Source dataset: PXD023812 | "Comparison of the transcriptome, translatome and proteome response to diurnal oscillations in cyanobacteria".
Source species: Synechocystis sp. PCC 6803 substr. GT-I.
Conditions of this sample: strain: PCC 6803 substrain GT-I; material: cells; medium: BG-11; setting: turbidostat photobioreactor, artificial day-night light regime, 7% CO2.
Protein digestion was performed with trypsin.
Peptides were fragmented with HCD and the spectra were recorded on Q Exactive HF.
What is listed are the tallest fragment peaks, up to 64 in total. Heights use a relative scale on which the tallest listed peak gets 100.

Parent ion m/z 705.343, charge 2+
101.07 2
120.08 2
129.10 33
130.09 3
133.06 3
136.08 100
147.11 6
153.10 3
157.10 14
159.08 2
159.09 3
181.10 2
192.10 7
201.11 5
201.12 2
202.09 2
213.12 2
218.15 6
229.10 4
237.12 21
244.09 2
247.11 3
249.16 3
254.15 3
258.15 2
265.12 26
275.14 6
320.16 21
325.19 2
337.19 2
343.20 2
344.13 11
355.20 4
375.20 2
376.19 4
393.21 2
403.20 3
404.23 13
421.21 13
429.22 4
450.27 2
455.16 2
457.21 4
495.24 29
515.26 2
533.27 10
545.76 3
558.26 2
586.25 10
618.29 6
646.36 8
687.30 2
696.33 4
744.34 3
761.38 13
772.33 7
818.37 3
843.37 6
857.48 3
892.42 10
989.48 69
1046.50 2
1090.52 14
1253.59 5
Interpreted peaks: [(147.11, "y1 +K"), (218.15, "y2 +A"), (404.23, "y3 +W"), (533.27, "y4 +E"), (646.36, "y5 +I"), (761.38, "y6 +D"), (892.42, "y7 +M"), (989.48, "y8 +P"), (495.24, "y8(2+)"), (1090.52, "y9 +T"), (545.76, "y9(2+)"), (1253.59, "y10 +Y"), (157.10, "b2 +GV"), (320.16, "b3 +Y"), (421.21, "b4 +T"), (130.09, "y1-17"), (201.12, "y2-17"), (515.26, "y4-18"), (618.29, "y10-18(2+)"), (403.20, "b4-18"), (129.10, "a2"), (393.21, "a4"), (696.33, "precursor-18(2+)"), (201.11, "int PM-28"), (229.10, "int PM"), (237.12, "int YT-28"), (247.11, "int YT-18"), (265.12, "int YT"), (344.13, "int PMD"), (429.22, "int IEW"), (457.21, "int PMDI"), (586.25, "int PMDIE"), (772.33, "int PMDIEW"), (136.08, "imm. Y"), (159.09, "imm. W")]
Rank 1: GVYTPMDIEWAK 99%
Modifications: none; Elemental formula: C65H96N14O19S; Monoisotopic mass: 1408.6697 Da; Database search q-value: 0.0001; Protein match: Phosphoenolpyruvate synthase (ppsA, Q55905); Residues: 331-342; Measured neutral mass: 1408.671 Da